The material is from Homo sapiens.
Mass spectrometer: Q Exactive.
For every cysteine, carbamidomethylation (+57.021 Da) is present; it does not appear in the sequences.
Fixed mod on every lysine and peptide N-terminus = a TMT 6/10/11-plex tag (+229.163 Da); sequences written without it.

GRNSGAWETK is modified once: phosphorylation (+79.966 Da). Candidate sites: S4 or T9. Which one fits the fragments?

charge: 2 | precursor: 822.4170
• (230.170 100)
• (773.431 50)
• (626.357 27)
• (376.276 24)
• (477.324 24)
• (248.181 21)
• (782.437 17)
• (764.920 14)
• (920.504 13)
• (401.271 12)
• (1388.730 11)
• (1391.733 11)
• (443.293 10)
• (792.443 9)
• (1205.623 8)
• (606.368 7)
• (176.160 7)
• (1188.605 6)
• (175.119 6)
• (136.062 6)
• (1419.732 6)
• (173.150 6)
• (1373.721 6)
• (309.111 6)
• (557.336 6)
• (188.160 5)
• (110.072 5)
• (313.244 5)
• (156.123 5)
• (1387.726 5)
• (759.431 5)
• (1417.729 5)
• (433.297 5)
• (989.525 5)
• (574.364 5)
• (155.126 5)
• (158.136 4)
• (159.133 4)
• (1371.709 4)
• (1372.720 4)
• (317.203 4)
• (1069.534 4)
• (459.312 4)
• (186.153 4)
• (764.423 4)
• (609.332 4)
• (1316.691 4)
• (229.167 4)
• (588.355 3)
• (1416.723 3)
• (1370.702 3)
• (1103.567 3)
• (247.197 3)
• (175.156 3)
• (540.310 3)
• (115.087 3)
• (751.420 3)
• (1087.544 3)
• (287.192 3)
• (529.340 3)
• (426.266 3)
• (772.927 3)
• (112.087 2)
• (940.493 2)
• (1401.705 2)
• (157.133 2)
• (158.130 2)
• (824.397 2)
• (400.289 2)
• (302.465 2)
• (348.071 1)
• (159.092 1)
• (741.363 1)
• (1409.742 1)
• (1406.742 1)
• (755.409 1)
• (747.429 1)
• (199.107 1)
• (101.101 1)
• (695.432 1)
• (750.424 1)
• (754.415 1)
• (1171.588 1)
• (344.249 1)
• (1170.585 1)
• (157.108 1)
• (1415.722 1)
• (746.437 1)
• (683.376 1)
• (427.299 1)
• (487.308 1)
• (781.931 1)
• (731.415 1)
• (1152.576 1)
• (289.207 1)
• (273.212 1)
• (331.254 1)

The peptide is GRNS[Phospho]GAWETK, with the modification on S4. y2 at 477.324, y4 at 792.443 and y6 at 920.504: consistent with S4, not with T9.

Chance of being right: 0.99
Ions assigned: intact tag 230.17, parent-H3PO4 2+ 773.43, b4-H3PO4 626.36, y1 376.28, y2 477.32, y6 920.50, b2 443.29, y4 792.44, y3 606.37, b3 557.34, y7-H3PO4 989.53, b8-H3PO4 1069.53, y2-H2O 459.31, y3-H2O 588.36, y8-H3PO4 1103.57, b3-NH3 540.31, b1 287.19, a3 529.34, b2-NH3 426.27, immonium R-NH3 112.09, b7-H3PO4 940.49, immonium W 159.09, b6-H3PO4 754.42, b9-H3PO4 iso1 1171.59, b9-H3PO4 1170.59, b5-H3PO4 683.38